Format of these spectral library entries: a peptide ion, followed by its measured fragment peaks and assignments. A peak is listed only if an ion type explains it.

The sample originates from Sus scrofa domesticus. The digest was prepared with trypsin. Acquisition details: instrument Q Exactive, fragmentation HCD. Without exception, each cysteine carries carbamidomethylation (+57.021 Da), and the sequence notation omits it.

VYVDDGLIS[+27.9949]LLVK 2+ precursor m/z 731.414
	129.102(11) = y1-H2O
	130.086(5) = y1-NH3
	136.075(88) = Y immonium
	143.117(2) = int GL-CO
	147.112(10) = y1
	171.112(1) = int GL
	185.164(2) = int LV-CO
	187.107(3) = int VD-CO
	199.179(3) = int LI-CO
	201.123(7) = int IS[+27.9949]-CO
	213.158(2) = int LV
	215.102(3) = int VD
	227.174(2) = int LI
	229.117(4) = int IS[+27.9949]
	235.143(100) = a2
	246.180(7) = y2
	263.138(48) = b2
	284.194(2) = int GLI
	286.138(5) = int DGL
	288.080(5) = int DDG
	324.190(2) = int LIS[+27.9949]-H2O
	330.128(1) = int VDD
	342.203(4) = int LIS[+27.9949]
	359.264(4) = y3
	378.163(2) = int YVD
	387.150(2) = int VDDG
	399.219(3) = int DGLI
	401.164(9) = int DDGL
	472.346(2) = y4
	569.366(1) = y5-H2O
	587.373(7) = y5
	700.455(7) = y6
	813.538(2) = y7
	870.562(7) = y8
	985.585(5) = y9
	1100.618(12) = y10
	1199.683(8) = y11
Conf.: 0.90